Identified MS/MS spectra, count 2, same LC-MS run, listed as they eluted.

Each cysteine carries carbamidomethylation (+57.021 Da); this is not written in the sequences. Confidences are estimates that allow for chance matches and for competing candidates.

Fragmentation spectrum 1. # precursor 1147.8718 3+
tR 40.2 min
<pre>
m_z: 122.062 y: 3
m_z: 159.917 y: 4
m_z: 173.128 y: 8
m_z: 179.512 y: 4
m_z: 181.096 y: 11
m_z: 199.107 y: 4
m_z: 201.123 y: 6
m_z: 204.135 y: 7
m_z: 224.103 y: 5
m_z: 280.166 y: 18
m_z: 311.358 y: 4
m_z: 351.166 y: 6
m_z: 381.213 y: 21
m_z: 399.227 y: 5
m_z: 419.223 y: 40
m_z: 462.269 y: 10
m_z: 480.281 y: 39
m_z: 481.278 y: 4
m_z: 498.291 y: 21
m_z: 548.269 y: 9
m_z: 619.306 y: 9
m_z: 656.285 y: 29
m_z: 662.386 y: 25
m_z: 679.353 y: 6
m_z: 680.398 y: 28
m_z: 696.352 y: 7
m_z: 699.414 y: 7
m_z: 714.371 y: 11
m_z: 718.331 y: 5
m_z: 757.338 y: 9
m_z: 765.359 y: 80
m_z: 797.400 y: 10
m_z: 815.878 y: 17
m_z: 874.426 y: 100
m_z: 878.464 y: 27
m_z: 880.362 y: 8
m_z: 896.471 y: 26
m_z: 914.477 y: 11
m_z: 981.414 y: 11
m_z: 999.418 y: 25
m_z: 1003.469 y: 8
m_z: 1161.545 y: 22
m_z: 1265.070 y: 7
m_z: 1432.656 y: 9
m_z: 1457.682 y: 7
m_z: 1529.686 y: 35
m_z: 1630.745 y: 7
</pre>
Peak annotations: y2 204.135; y4 419.223; y5 548.269; y6 619.306; y9 874.426; y10 1003.469; y12 1161.545; y15 1432.656; y16 1529.686; y16(2+) 765.359; y17 1630.745; y17(2+) 815.878; b2 201.123; b4 399.227; b5 498.291; b9 914.477; b14 1457.682; b3-H2O 280.166; b4-H2O 381.213; b5-H2O 480.281; b7-H2O 680.398; b9-H2O 896.471; a2 173.128; int(PT-H2O) 181.096; int(PT) 199.107
Candidate sequences:
1. TVPTVTVSEPEDDSPGSITPPSSGTEPSAAESQGK | probable, 90%
Neutral mass: 3440.594 Da
Order not fixed by the main ion series: T1-V2, P3-T4, T6-E9, P10-S14, P15-I18, P21-S23, G24-T25, P27-A29, S32-Q33, G34-K35

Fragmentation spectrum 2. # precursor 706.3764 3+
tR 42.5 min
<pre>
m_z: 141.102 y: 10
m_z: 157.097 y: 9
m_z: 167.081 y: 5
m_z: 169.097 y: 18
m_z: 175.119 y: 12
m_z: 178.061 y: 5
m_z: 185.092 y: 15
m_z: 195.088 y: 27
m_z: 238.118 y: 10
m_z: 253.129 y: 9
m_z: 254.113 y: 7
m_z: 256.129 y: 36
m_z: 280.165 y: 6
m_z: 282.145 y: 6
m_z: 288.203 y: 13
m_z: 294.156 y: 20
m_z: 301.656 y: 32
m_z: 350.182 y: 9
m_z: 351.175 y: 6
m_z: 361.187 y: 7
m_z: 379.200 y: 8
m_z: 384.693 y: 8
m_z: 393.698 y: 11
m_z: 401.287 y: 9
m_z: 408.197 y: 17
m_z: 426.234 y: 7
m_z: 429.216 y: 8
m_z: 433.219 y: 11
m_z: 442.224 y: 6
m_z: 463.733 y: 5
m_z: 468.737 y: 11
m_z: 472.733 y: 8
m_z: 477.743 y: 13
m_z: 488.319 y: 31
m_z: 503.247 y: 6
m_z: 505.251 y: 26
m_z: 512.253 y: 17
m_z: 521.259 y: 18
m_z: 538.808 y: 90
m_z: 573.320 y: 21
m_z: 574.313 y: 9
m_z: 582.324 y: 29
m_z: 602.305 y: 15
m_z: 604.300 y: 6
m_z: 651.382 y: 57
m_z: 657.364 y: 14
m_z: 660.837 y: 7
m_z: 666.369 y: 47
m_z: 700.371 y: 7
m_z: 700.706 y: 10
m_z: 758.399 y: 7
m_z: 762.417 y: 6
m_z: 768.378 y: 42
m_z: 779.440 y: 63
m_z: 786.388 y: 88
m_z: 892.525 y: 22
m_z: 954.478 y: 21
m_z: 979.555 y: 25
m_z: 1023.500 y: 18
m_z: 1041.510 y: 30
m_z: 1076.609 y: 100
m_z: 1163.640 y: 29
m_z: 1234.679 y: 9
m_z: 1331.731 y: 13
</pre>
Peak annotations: y1 175.119; y2 288.203; y3 401.287; y4 488.319; y5 651.382; y6 779.440; y7 892.525; y8 979.555; y9 1076.609; y9(2+) 538.808; y10 1163.640; y10(2+) 582.324; y11 1234.679; y12 1331.731; y12(2+) 666.369; b2 195.088; b3 294.156; b4 351.175; b5 408.197; b6 505.251; b6(2+) 253.129; b7 602.305; b7(2+) 301.656; b8(2+) 350.182; b9 786.388; b9(2+) 393.698; b10(2+) 442.224; b11 954.478; b11(2+) 477.743; b12 1041.510; b12(2+) 521.259; y6-NH3 762.417; y10-H2O(2+) 573.320; y12-H2O(2+) 657.364; b9-H2O 768.378; b9-H2O(2+) 384.693; b10-H2O(2+) 433.219; b11-H2O(2+) 468.737; b12-H2O 1023.500; b12-H2O(2+) 512.253; b14-H2O(2+) 604.300; b15-H2O(2+) 660.837; a7 574.313; a9 758.399; parent-H2O(3+) 700.371; parent-NH3(3+) 700.706; int(PA-CO) 141.102; int(VG) 157.097; int(PS-H2O) 167.081; int(PA) 169.097; int(PS) 185.092; int(SPA-H2O) 238.118; int(SPA) 256.129; int(PPS) 282.145; int(PPPS) 379.200; int(PSIQ) 426.234
Candidate sequences:
1. GHVGGPPPSPASPSIQYSILR | confident, 99%
Neutral mass: 2116.107 Da
Order not fixed by the main ion series: G1-H2

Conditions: The sample derives from Homo sapiens. How were the ions fragmented? By HCD.